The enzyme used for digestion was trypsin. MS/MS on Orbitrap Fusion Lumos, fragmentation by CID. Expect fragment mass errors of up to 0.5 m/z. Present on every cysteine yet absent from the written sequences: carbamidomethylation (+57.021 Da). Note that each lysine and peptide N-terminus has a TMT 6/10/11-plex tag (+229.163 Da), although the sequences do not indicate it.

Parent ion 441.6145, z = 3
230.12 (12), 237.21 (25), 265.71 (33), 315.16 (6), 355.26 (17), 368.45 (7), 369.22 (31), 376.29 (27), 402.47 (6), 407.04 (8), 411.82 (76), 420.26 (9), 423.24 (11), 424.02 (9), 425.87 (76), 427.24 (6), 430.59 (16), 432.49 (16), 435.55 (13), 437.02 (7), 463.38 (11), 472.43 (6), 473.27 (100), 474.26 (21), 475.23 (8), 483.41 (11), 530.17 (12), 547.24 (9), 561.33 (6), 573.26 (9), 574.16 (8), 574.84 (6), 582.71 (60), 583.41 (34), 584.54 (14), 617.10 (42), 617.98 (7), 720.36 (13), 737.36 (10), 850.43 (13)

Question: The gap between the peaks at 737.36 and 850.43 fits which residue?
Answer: They sit 113.07 apart, and that matches leucine or isoleucine (L/I) (residue mass 113.08).

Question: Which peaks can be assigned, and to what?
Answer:
376.29	y1
473.27	y2
237.21	y2(2+)
737.36	b4
369.22	b4(2+)
850.43	b5
425.87	b5(2+)
573.26	b3-NH3
435.55	p-H2O(3+)

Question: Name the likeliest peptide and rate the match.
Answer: RGFFLPK (prob. 0.90)

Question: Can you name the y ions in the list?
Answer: y1 and y2.

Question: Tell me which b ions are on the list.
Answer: b4 and b5.